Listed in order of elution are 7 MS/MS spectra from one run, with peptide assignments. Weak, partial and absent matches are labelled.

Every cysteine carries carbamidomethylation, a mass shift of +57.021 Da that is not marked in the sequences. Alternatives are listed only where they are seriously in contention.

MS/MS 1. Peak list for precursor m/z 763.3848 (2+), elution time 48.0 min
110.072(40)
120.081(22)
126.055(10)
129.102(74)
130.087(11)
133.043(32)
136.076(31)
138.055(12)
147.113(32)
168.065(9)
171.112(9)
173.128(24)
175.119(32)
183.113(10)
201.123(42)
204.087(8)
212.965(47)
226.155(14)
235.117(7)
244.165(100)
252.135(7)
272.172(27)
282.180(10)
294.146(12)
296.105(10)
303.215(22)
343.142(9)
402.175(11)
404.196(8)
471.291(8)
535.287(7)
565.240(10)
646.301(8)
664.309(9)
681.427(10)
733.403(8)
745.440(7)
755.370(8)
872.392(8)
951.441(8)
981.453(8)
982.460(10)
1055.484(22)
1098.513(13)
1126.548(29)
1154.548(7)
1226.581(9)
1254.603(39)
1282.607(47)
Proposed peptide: VTVQFDQTNVQPK, carrying a sodium ion in place of a proton (+21.982 Da) at an undetermined site
Confidence: 0.90
Fragment matches:
147.113 → y1
244.165 → y2
471.291 → y4
951.441 → y8
1098.513 → y9
1226.581 → y10
201.123 → b2
1055.484 → b9
1154.548 → b10
1282.607 → b11
129.102 → y1-H2O
130.087 → y1-NH3
226.155 → y2-H2O
183.113 → b2-H2O
282.180 → b3-H2O
173.128 → a2
1126.548 → a10
1254.603 → a11
120.081 → imm F

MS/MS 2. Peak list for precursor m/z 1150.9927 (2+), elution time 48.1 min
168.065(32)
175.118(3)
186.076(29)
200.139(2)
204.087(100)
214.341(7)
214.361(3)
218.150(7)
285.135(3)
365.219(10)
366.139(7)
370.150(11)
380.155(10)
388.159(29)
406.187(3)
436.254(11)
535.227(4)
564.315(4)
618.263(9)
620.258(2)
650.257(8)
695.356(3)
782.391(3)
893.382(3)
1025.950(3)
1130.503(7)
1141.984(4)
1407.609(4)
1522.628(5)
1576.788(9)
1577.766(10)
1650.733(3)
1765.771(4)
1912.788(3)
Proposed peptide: SYHYENYADVCVSM(ox)QAFAK with an M+2 precursor
Confidence: 0.50
Runners-up: SYHYEN(deam)YADVCVSM(ox)QAFAK with an M+1 precursor (confidence 0.35)
Fragment matches (first sequence):
218.150 → y2
365.219 → y3
436.254 → y4
564.315 → y5
388.159 → b3
200.139 → y2-H2O
370.150 → b3-H2O

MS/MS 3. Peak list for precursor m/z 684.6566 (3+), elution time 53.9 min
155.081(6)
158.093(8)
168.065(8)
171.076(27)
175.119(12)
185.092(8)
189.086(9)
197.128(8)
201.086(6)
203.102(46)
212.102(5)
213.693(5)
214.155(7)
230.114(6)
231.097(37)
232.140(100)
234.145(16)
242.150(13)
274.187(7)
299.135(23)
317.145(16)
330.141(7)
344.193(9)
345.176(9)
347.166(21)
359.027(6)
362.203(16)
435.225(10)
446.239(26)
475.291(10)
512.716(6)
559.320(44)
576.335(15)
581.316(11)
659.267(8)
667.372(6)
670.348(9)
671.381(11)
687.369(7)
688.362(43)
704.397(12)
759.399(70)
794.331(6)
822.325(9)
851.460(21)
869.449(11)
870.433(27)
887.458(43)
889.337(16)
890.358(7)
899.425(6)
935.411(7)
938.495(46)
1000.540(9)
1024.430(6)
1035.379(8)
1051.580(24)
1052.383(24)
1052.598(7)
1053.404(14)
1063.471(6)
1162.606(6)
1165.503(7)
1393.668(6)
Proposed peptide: TEADNKDDYIQAELVDGR
Confidence: 0.75
Fragment matches:
175.119 → y1
232.140 → y2
347.166 → y3
446.239 → y4
559.320 → y5
688.362 → y6
759.399 → y7
887.458 → y8
1000.540 → y9
1393.668 → y12
231.097 → b2
1165.503 → b10
158.093 → y1-NH3
330.141 → y3-NH3
670.348 → y6-H2O
869.449 → y8-H2O
870.433 → y8-NH3
435.225 → y8-H2O++
1035.379 → b9-NH3
203.102 → a2
201.086 → int(EA)
214.155 → int(IQ-CO)
242.150 → int(IQ)

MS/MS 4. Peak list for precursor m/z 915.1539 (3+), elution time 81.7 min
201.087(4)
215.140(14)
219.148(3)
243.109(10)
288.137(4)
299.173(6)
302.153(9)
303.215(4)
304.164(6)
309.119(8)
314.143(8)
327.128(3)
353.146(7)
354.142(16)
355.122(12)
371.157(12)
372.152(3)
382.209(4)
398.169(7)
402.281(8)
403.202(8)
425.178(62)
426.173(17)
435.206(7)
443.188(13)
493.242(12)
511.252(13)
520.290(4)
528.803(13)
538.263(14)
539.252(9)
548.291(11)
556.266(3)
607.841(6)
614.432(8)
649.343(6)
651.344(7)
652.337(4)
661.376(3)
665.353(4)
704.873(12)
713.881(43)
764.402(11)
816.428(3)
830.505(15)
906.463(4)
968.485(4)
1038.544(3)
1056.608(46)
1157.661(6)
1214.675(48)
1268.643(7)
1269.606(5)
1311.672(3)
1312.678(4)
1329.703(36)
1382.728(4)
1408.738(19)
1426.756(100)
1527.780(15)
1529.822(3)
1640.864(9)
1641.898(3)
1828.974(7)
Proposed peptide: EAGNAILFVGMITPN(deam)GTPESELVVKR
Confidence: 0.99
Matched intensity: 84% | Backbone bonds with an ion: 17 of 25
Fragment matches:
303.215 → y2
402.281 → y3
614.432 → y5
830.505 → y7
1056.608 → y9
528.803 → y9++
1157.661 → y10
1214.675 → y11
607.841 → y11++
1329.703 → y12
665.353 → y12++
1426.756 → y13
713.881 → y13++
1527.780 → y14
764.402 → y14++
1640.864 → y15
1828.974 → y17
201.087 → b2
372.152 → b4
443.188 → b5
556.266 → b6
816.428 → b8
520.290 → y9-NH3++
1311.672 → y12-H2O
1312.678 → y12-NH3
1408.738 → y13-H2O
704.873 → y13-H2O++
906.463 → y17-NH3++
354.142 → b4-H2O
355.122 → b4-NH3
425.178 → b5-H2O
538.263 → b6-H2O
539.252 → b6-NH3
651.344 → b7-H2O
652.337 → b7-NH3
215.140 → int(IT)
243.109 → int(AGN)
288.137 → int(VGM)
299.173 → int(NAI)
302.153 → int(GMI)
304.164 → int(FVG)
314.143 → int(AGNA)
371.157 → int(TPN(deam)G)
403.202 → int(GMIT)
435.206 → int(FVGM)

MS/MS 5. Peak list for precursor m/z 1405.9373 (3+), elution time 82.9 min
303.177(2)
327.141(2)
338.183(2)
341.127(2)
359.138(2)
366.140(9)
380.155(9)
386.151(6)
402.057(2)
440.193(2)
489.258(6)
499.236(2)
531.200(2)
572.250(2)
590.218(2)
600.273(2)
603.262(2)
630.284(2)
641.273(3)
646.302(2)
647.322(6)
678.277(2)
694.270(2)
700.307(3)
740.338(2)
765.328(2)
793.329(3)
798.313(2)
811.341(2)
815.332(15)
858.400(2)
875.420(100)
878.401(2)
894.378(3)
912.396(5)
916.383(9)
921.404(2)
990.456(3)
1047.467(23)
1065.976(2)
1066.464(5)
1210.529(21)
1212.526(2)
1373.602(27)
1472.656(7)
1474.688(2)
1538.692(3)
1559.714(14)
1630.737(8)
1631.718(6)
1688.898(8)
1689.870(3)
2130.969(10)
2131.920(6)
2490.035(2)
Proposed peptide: GM(ox)SWAYVTPQCLSNDPTCPGGASMASVYYGDPMGTWQR with an M+1 precursor
Confidence: 0.75
Runners-up: GMSW(ox)AYVTPQCLSNDPTCPGGASMASVYYGDPMGTWQR with an M+1 precursor (confidence 0.10)
Fragment matches (first sequence):
303.177 → y2
489.258 → y3
647.322 → y5
875.420 → y7
990.456 → y8
1047.467 → y9
1210.529 → y10
1373.602 → y11
1472.656 → y12
1559.714 → y13
1630.737 → y14
2130.969 → y20
1065.976 → y20++
811.341 → b7
912.396 → b8
858.400 → y7-NH3
916.383 → y16-NH3++
531.200 → b5-H2O
694.270 → b6-H2O
793.329 → b7-H2O
894.378 → b8-H2O
341.127 → int(PTC-H2O)
359.138 → int(PTC)
386.151 → int(PQC)
499.236 → int(PQCL)
700.307 → int(PQCLSN)

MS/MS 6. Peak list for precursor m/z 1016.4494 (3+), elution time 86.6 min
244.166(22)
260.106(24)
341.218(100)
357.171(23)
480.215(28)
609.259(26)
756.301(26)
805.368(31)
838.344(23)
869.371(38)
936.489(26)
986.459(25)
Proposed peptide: VCSDVGGYLVEINSEEENAIIM(ox)EMSDK
Confidence: 0.60
Fragment matches:
480.215 → y4
609.259 → y5
756.301 → y6
869.371 → y7
260.106 → b2
838.344 → b8

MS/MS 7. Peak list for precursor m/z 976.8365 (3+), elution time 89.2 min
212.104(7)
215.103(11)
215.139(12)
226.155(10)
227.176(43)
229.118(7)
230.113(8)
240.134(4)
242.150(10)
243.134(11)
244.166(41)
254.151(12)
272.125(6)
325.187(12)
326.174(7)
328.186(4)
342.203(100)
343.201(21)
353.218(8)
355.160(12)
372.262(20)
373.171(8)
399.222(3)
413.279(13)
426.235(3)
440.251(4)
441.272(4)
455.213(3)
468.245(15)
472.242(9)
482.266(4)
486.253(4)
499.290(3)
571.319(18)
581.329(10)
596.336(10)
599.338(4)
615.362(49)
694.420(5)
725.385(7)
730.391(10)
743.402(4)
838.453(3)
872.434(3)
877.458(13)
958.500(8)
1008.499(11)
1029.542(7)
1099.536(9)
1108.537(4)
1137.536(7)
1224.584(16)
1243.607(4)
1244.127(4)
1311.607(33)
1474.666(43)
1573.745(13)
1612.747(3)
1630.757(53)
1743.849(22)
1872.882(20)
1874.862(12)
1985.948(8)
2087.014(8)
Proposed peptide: none found

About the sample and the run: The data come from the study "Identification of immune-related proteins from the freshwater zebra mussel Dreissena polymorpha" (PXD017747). The biological material was derived from Dreissena polymorpha. The study looks for immune proteins of the zebra mussel Dreissena polymorpha by exposing pooled hemolymph ex vivo for 4 h to the protozoan Cryptosporidium parvum or to RNA poly I:C (a virus mimic), against unexposed controls. Hemocytes and plasma were analysed separately by label-free shotgun proteomics, with five replicates per condition and compartment. The enzyme used for digestion was trypsin. The mass spectrometer used for acquisition was Q Exactive HF.